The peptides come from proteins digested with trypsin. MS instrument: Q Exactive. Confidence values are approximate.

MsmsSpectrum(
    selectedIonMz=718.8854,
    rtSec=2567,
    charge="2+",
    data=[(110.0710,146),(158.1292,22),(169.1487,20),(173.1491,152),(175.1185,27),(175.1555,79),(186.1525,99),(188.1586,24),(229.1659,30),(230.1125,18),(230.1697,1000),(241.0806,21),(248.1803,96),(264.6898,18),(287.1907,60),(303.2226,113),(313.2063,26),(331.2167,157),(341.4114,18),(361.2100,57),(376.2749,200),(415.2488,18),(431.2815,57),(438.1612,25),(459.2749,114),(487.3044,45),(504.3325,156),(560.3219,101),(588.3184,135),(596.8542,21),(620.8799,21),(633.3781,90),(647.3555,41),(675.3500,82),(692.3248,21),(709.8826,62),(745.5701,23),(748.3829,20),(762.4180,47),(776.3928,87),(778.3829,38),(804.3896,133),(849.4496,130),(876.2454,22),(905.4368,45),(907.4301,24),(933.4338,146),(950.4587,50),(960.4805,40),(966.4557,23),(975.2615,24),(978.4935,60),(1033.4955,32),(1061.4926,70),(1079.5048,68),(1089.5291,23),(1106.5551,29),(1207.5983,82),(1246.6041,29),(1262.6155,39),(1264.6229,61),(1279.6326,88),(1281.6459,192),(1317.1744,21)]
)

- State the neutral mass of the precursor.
  Mass (neutral) 1435.756 Da, computed as (m/z − 1.00728) × 2.

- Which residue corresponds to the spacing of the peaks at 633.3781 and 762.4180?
  Spacing 129.0399 -> glutamate (E), residue mass 129.0426.

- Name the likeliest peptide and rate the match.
  - [TMT6plex]-TQESEEQK[TMT6plex]	firm, 99%

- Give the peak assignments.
  230.1697 = cleaved tag; 303.2226 = a(1); 331.2167 = b(1); 376.2749 = y(1); 431.2815 = a(2); 459.2749 = b(2); 487.3044 = y(2)-NH3; 504.3325 = y(2); 560.3219 = a(3); 588.3184 = b(3); 633.3781 = y(3); 647.3555 = a(4); 675.3500 = b(4); 709.8826 = precursor-H2O^2; 762.4180 = y(4); 776.3928 = a(5); 804.3896 = b(5); 849.4496 = y(5); 905.4368 = a(6); 933.4338 = b(6); 960.4805 = y(6)-H2O; 978.4935 = y(6); 1033.4955 = a(7); 1061.4926 = b(7); 1089.5291 = y(7)-NH3; 1106.5551 = y(7)

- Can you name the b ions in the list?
  b1, b2, b3, b4, b5, b6 and b7.

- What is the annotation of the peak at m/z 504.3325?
  For m/z 504.3325, the assignment is y(2): the last 2 residues (QK), charge 1+.

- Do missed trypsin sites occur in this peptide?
  Zero.